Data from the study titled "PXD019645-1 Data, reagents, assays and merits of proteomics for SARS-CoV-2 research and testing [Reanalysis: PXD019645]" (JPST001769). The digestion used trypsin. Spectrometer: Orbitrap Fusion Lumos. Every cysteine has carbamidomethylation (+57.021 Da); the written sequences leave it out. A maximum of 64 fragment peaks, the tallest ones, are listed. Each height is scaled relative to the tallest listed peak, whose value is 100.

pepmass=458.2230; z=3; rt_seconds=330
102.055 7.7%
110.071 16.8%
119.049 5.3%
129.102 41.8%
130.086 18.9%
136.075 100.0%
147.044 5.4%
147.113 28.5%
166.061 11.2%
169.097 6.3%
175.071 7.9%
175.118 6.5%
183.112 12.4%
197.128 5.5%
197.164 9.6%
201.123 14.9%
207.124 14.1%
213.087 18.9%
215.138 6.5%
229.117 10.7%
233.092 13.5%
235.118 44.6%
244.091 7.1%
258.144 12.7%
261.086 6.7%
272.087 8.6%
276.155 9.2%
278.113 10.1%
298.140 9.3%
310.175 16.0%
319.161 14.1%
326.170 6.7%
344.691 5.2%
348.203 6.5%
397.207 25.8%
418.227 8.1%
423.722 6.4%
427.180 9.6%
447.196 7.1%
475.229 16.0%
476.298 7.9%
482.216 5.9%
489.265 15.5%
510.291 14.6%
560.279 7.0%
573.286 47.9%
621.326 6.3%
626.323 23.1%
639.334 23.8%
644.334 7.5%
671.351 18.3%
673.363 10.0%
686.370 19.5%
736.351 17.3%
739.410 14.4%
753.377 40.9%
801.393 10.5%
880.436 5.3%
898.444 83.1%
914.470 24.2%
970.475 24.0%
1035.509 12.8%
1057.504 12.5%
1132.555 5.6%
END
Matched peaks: y1 +K (147.113); y3 +GD (319.161); y4 +V (418.227); y5 +A (489.265); y6 +H (626.323); y7 +L (739.410); y9 +AC (970.475); y10 +S (1057.504); b2 +LD (229.117); y1-18 (129.102); y1-17 (130.086); b3-18 (298.140); a2 (201.123); internal ACLH (482.216); immonium H (110.071)
Possible peptides:
1. LDSSACLHAVGDK - firm
Molecular formula: C56H93N17O21S
Theoretical neutral mass: 1371.6453 Da
Precursor error: +1.4 ppm
Matched intensity: 25%
Cleavages seen: 9 of 12
Stretches of unproven order: L1-D2, A5-C6, G11-D12